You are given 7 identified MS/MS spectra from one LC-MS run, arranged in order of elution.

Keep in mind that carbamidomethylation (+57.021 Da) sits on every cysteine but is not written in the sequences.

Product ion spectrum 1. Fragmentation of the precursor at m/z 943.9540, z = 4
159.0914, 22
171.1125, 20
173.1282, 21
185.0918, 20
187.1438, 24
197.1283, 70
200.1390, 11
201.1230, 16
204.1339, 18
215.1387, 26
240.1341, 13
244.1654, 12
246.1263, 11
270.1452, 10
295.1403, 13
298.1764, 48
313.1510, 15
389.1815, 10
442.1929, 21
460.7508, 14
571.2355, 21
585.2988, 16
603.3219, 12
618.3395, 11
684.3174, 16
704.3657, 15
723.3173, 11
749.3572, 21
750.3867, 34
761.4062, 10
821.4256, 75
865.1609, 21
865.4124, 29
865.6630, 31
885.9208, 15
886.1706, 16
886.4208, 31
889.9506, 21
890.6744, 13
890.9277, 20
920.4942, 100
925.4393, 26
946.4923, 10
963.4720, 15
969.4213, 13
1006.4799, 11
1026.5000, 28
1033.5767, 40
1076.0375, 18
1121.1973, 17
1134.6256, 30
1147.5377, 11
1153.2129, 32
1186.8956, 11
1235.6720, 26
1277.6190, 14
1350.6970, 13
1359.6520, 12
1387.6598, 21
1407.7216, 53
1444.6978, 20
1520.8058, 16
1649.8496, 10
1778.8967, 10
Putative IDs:
  ITTPSQEELGYCDKVCIEELGDTTIVAFRNEGK | 0.99
Annotation: 171.1125 internal-LG | 185.0918 internal-PS | 187.1438 a2 | 197.1283 b2-H2O | 204.1339 y2 | 215.1387 b2 | 295.1403 internal-PSQ-H2O | 298.1764 b3-H2O | 313.1510 internal-PSQ | 442.1929 internal-PSQE | 460.7508 y8++ | 571.2355 internal-PSQEE | 603.3219 y5 | 618.3395 y11++ | 684.3174 internal-PSQEEL | 704.3657 y13++ | 750.3867 y6 | 821.4256 y7 | 865.1609 y30++++ | 865.4124 y30++++ iso1 | 865.6630 y30++++ iso2 | 886.4208 b8 | 889.9506 y16++ | 920.4942 y8 | 925.4393 y24+++ | 946.4923 y17++ | 1026.5000 y18++ | 1033.5767 y9 | 1076.0375 y19++ | 1134.6256 y10 | 1153.2129 y30+++ | 1186.8956 y31+++ | 1235.6720 y11 | 1277.6190 y22++ | 1350.6970 y12 | 1387.6598 y24++ | 1407.7216 y13 | 1520.8058 y14 | 1649.8496 y15 | 1778.8967 y16

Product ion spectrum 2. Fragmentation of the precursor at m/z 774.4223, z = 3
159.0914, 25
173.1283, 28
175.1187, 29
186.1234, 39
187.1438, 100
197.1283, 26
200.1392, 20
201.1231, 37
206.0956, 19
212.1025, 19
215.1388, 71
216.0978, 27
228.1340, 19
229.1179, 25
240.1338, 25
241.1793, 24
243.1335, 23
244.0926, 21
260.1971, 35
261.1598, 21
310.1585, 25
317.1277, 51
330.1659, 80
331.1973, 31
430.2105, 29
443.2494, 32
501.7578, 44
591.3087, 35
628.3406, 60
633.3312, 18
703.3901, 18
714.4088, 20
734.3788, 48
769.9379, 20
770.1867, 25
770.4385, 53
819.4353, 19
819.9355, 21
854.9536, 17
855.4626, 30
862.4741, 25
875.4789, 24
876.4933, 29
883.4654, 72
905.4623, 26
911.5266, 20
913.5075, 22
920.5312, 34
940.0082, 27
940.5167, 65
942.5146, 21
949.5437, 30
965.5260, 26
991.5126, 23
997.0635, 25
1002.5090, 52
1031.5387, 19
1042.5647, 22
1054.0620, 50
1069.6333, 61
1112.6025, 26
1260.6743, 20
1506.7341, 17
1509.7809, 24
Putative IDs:
  TLDLIGAKSYFYFSRVAELK | 0.99
Annotation: 187.1438 a2 | 197.1283 b2-H2O | 215.1388 b2 | 260.1971 y2 | 330.1659 b3 | 443.2494 b4 | 819.4353 y13++ | 819.9355 y13++ iso1 | 854.9536 y14++ | 855.4626 y14++ iso1 | 883.4654 y15++ | 940.0082 y16++ | 949.5437 y8 | 1031.5387 b18++ | 1054.0620 y18++ | 1112.6025 y9 | 1509.7809 y12
Likely co-fragmented peptide: VGGKQTDLVALLAARSDLAIIEKTSSANVR/4 at m/z 774.94, with 175.1187 y1 | 633.3312 y6 | 734.3788 y7 | 862.4741 y8 | 991.5126 y9

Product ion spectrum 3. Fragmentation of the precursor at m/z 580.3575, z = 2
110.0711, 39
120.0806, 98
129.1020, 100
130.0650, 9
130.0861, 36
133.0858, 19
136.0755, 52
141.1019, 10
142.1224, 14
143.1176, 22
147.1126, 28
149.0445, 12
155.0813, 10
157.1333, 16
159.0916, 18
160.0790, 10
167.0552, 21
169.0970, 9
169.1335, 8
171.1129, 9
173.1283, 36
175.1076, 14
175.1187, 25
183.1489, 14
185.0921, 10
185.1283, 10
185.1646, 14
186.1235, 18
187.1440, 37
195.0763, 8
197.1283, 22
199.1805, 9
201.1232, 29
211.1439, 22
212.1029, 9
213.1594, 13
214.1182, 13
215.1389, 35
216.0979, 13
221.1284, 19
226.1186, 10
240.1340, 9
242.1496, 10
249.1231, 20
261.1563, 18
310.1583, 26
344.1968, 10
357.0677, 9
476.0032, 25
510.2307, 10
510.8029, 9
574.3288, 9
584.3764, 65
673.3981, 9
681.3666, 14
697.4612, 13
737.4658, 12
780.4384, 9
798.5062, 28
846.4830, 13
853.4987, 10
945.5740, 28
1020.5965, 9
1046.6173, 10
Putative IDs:
  ITFTLPLINK | 0.99
Annotation: 120.0806 immonium F | 129.1020 y1-H2O | 130.0861 y1-NH3 | 147.1126 y1 | 187.1440 a2 | 197.1283 b2-H2O | 215.1389 b2 | 261.1563 y2 | 344.1968 b3-H2O | 584.3764 y5 | 673.3981 b6 | 697.4612 y6 | 798.5062 y7 | 945.5740 y8 | 1046.6173 y9

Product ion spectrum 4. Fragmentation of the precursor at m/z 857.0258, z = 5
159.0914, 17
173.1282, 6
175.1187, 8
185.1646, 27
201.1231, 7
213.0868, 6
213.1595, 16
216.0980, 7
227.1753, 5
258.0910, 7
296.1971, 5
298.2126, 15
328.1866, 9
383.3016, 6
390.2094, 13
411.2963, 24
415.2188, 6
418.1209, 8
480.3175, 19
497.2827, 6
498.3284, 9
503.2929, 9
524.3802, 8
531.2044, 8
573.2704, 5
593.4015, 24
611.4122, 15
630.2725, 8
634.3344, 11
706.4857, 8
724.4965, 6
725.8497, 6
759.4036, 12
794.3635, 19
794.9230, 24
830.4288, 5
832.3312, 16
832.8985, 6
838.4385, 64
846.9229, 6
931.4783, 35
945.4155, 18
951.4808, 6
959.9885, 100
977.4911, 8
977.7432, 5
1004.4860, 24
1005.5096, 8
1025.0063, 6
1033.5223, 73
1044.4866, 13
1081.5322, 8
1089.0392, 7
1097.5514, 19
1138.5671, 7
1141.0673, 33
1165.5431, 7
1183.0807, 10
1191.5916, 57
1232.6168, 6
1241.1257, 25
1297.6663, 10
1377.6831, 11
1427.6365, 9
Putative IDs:
  YPDPLIHANDSVQVDIASGKITDYIKFDSGNLCMITGGR | 0.90
Annotation: 175.1187 y1 | 390.2094 y4 | 503.2929 y5 | 634.3344 y6 | 725.8497 b13++ | 794.3635 y7 | 832.8985 b15++ | 1004.4860 b9-NH3 | 1165.5431 y11 | 1232.6168 y34+++ | 1427.6365 y13

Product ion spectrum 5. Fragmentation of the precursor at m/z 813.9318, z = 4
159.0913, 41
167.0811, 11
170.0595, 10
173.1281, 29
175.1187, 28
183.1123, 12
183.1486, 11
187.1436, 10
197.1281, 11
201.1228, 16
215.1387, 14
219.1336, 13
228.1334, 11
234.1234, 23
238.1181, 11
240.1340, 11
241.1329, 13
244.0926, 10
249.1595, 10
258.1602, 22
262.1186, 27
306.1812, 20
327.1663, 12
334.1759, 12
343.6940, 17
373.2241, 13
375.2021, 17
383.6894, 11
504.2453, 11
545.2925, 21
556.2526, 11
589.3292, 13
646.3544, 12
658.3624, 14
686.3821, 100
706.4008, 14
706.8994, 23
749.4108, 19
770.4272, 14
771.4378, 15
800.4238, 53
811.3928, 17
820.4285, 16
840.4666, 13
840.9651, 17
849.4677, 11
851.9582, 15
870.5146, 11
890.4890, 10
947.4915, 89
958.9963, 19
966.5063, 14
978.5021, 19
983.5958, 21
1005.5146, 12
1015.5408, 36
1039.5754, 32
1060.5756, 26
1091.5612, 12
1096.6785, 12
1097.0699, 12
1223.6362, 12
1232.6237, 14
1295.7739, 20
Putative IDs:
  NFIEKPQEFVSNKINAGIYIFNPSVLDR | 0.90
Annotation: 175.1187 y1 | 228.1334 internal-IN | 234.1234 a2 | 262.1186 b2 | 334.1759 internal-FVS | 343.6940 y6++ | 375.2021 b3 | 504.2453 b4 | 589.3292 y5 | 686.3821 y6 | 800.4238 y7 | 947.4915 y8 | 958.9963 b17++ | 1015.5408 b18++ | 1060.5756 y9 | 1097.0699 b19++ | 1223.6362 y10 | 1232.6237 b10

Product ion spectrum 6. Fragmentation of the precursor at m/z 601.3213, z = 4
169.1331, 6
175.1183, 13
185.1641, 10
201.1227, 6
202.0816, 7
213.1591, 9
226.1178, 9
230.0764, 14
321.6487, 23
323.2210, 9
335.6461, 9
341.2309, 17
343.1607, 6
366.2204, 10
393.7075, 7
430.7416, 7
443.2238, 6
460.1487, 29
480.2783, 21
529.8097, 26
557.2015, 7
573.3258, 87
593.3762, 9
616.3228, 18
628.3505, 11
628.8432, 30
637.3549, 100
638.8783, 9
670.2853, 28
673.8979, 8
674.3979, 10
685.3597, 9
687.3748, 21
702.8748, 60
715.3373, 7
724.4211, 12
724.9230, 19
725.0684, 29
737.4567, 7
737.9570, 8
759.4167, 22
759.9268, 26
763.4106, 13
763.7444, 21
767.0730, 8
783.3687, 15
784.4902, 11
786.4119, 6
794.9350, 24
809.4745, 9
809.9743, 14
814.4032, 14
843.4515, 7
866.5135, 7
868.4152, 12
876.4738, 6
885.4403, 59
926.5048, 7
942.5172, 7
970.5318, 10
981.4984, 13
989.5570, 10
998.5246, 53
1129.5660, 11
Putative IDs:
  NDIERSVALMQSVVELGRVMR | 0.99
Annotation: 175.1183 y1 | 202.0816 a2 | 230.0764 b2 | 343.1607 b3 | 366.2204 y6++ | 430.7416 y7++ | 443.2238 b8++ | 480.2783 y8++ | 529.8097 y9++ | 573.3258 y10++ | 628.3505 y11-H2O++ | 628.8432 y11-NH3++ | 637.3549 y11++ | 687.3748 y18+++ | 702.8748 y12++ | 715.3373 b6 | 725.0684 y19+++ | 759.4167 y13++ | 763.4106 y20+++ | 763.7444 y20+++ iso1 | 786.4119 a7 | 794.9350 y14++ | 814.4032 b7 | 843.4515 y7-NH3 | 868.4152 b8-NH3 | 885.4403 b8 | 942.5172 y8-NH3 | 970.5318 a9 | 981.4984 b9-NH3 | 998.5246 b9 | 1129.5660 b10

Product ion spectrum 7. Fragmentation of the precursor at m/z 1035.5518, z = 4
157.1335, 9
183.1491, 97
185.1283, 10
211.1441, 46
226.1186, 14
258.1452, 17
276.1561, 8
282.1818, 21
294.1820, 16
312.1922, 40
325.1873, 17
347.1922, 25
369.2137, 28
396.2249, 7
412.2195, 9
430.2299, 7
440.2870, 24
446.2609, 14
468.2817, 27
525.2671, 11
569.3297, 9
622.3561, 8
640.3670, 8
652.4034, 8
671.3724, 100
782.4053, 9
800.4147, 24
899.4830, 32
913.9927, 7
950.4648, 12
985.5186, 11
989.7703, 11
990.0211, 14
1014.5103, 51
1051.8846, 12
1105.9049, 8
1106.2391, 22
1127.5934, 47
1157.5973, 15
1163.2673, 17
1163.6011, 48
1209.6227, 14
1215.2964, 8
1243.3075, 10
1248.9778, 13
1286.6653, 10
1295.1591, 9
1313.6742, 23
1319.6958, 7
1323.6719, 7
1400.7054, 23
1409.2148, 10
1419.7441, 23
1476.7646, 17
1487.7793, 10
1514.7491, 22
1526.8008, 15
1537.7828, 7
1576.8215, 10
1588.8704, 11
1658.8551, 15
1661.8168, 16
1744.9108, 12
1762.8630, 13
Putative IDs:
  LAPITGVTAYTVNPGITRTTLVHTFNSWLDVEPQVAEK | 0.99
Annotation: 157.1335 a2 | 183.1491 internal-PI-CO | 185.1283 b2 | 211.1441 internal-PI | 226.1186 internal-PQ | 258.1452 y2-H2O | 276.1561 y2 | 282.1818 b3 | 294.1820 internal-PIT-H2O | 312.1922 internal-PIT | 325.1873 internal-PQV | 347.1922 y3 | 369.2137 internal-PITG | 396.2249 internal-PQVA | 412.2195 internal-TVNP | 446.2609 y4 | 468.2817 internal-PITGV | 525.2671 internal-PQVAE | 569.3297 internal-PITGVT | 652.4034 b7 | 671.3724 y6 | 782.4053 y7-H2O | 800.4147 y7 | 899.4830 y8 | 950.4648 y16++ | 1014.5103 y9 | 1105.9049 y29+++ | 1106.2391 y29+++ iso1 | 1127.5934 y10 | 1157.5973 y20++ | 1163.2673 y31+++ | 1163.6011 y31+++ iso1 | 1215.2964 y33+++ | 1248.9778 y34+++ | 1286.6653 y35+++ | 1313.6742 y11 | 1400.7054 y12 | 1419.7441 y25++ | 1476.7646 y26++ | 1514.7491 y13 | 1576.8215 y28++ | 1661.8168 y14 | 1762.8630 y15

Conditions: The analysed material came from Drosophila melanogaster. Proteins were proteolysed with trypsin. Instrument: Orbitrap Eclipse; fragmentation: HCD.